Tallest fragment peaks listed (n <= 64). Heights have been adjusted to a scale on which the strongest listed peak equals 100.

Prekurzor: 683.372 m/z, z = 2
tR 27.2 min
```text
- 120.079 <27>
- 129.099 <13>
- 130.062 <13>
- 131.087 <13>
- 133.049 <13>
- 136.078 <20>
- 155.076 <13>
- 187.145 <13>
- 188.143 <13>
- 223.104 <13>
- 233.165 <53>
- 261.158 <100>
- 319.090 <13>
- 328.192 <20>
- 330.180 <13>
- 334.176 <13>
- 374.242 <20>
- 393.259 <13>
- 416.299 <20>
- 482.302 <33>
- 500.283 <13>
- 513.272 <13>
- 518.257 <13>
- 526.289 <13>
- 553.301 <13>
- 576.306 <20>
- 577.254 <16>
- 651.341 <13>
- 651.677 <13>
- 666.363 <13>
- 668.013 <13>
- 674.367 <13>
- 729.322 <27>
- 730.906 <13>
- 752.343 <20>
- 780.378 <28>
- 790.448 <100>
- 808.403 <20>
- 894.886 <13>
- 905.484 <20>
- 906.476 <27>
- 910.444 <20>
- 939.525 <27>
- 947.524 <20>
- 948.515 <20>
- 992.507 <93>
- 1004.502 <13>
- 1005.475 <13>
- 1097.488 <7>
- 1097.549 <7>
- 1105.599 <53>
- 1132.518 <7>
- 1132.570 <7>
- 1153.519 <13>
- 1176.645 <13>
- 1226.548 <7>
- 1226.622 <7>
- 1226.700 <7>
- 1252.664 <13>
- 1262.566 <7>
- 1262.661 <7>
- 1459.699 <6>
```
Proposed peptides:
1. IFLSDPSNVFVK: good
Theoretical neutral mass: 1364.7340 Da | Intensity explained: 42% | Precursor neutral mass: 1364.729 Da
Labelled peaks:
```text
- 120.079 <27> imm(F)
- 129.099 <13> ?
- 130.062 <13> ?
- 131.087 <13> ?
- 133.049 <13> ?
- 136.078 <20> ?
- 155.076 <13> ?
- 187.145 <13> ?
- 188.143 <13> ?
- 223.104 <13> ?
- 233.165 <53> a2+
- 261.158 <100> b2+
- 319.090 <13> ?
- 328.192 <20> ?
- 330.180 <13> ?
- 334.176 <13> ?
- 374.242 <20> b3+
- 393.259 <13> ?
- 416.299 <20> ?
- 482.302 <33> ?
- 500.283 <13> ?
- 513.272 <13> ?
- 518.257 <13> ?
- 526.289 <13> ?
- 553.301 <13> y10++
- 576.306 <20> b5+
- 577.254 <16> ?
- 651.341 <13> ?
- 651.677 <13> ?
- 666.363 <13> ?
- 668.013 <13> ?
- 674.367 <13> precursor-H2O++
- 729.322 <27> ?
- 730.906 <13> ?
- 752.343 <20> ?
- 780.378 <28> ?
- 790.448 <100> y7+
- 808.403 <20> ?
- 894.886 <13> ?
- 905.484 <20> y8+
- 906.476 <27> ?
- 910.444 <20> ?
- 939.525 <27> ?
- 947.524 <20> ?
- 948.515 <20> ?
- 992.507 <93> y9+
- 1004.502 <13> ?
- 1005.475 <13> ?
- 1097.488 <7> ?
- 1097.549 <7> ?
- 1105.599 <53> y10+
- 1132.518 <7> ?
- 1132.570 <7> ?
- 1153.519 <13> ?
- 1176.645 <13> ?
- 1226.548 <7> ?
- 1226.622 <7> ?
- 1226.700 <7> ?
- 1252.664 <13> y11+
- 1262.566 <7> ?
- 1262.661 <7> ?
- 1459.699 <6> ?
```

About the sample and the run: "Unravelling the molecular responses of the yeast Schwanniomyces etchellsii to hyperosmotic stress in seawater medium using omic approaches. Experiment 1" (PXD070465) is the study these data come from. Digestion enzyme: trypsin. Instrument: TripleTOF 6600+.